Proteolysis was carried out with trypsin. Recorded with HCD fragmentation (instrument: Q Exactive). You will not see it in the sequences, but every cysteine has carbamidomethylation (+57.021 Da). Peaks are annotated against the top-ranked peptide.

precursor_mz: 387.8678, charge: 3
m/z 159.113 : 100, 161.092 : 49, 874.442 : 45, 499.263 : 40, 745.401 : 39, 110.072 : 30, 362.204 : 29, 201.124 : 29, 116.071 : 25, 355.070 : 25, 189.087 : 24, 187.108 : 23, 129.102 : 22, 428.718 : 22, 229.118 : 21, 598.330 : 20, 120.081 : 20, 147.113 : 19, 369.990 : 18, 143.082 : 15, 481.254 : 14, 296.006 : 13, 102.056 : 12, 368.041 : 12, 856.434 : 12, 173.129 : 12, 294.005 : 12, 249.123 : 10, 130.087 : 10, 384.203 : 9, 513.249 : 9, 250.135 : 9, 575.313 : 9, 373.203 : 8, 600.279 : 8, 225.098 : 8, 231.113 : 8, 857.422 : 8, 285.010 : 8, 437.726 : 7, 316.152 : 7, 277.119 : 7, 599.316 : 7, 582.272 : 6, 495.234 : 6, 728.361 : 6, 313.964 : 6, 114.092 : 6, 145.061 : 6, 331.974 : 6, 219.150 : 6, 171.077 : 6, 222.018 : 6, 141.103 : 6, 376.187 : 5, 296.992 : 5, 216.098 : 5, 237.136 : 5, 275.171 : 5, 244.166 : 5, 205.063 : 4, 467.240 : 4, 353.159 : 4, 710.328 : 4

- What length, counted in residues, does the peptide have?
  It has 10 residues.

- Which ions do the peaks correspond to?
  147.113: y1 +K, 275.171: y2 +Q, 362.204: y3 +S, 499.263: y4 +H, 250.135: y4^2, 598.330: y5 +V, 745.401: y6 +F, 373.203: y6^2, 874.442: y7 +E, 437.726: y7^2, 189.087: b2 +TS, 129.102: y1-18, 130.087: y1-17, 481.254: y4-18, 856.434: y7-18, 857.422: y7-17, 428.718: y7-18^2, 171.077: b2-18, 161.092: a2, 159.113: int(SV-28), 187.108: int(SV), 201.124: int(VE-28), 216.098: int(SQ), 225.098: int(HS), 229.118: int(VE), 237.136: int(VH), 249.123: int(EF-28), 277.119: int(EF), 316.152: int(SVE), 353.159: int(HSQ), 376.187: int(VEF), 384.203: int(FVH), 513.249: int(EFVH), 102.056: imm. E, 110.072: imm. H, 120.081: imm. F

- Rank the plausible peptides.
  #1 TSVEFVHSQK 99%